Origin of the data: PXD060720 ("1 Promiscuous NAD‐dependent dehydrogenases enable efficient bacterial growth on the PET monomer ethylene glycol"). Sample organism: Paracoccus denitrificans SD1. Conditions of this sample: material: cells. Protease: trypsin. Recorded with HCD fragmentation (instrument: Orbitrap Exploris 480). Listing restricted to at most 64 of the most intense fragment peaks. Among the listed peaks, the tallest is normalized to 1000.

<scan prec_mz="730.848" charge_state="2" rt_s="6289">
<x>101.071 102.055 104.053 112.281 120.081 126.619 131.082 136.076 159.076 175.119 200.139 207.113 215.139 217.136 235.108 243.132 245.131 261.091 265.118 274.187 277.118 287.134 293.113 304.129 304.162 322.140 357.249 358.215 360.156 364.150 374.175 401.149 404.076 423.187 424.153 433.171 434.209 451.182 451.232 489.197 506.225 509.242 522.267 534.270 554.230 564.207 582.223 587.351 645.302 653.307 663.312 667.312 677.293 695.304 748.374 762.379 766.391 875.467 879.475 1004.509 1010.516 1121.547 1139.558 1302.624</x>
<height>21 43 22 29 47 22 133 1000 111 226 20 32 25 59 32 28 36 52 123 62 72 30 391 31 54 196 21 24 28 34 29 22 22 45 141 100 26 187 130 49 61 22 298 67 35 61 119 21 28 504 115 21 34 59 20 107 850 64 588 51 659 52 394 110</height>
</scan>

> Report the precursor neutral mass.
The value is 1459.681 Da, the product of (m/z − 1.00728) and 2.

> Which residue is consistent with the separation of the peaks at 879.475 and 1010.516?
Gap 131.041: methionine (M), residue mass 131.040.

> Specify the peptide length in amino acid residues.
12 residues long.

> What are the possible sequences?
SAYEMILMAFER (99%)

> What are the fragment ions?
175.119 (y1 +R); 304.162 (y2 +E); 451.232 (y3 +F); 522.267 (y4 +A); 653.307 (y5 +M); 766.391 (y6 +L); 879.475 (y7 +I); 1010.516 (y8 +M); 1139.558 (y9 +E); 1302.624 (y10 +Y); 159.076 (b2 +SA); 322.140 (b3 +Y); 451.182 (b4 +E); 582.223 (b5 +M); 695.304 (b6 +I); 287.134 (y2-NH3); 748.374 (y6-H2O); 1121.547 (y9-H2O); 304.129 (b3-H2O); 433.171 (b4-H2O); 564.207 (b5-H2O); 677.293 (b6-H2O); 131.082 (a2); 423.187 (a4); 554.230 (a5); 667.312 (a6); 207.113 (AY-CO internal); 217.136 (MI-CO internal); 235.108 (AY internal); 245.131 (MI internal); 261.091 (EM internal); 265.118 (YE-CO internal); 277.118 (FE internal); 293.113 (YE internal); 358.215 (MIL internal); 364.150 (AYE internal); 374.175 (EMI internal); 424.153 (YEM internal); 102.055 (immonium E); 104.053 (immonium M); 120.081 (immonium F); 136.076 (immonium Y)

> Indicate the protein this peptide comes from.
Import inner membrane translocase, subunit Tim44 (Pden_2786, A1B5S6), residues 96 to 107.

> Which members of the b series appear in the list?
b2, b3, b4, b5 and b6.

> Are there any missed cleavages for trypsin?
The peptide contains none.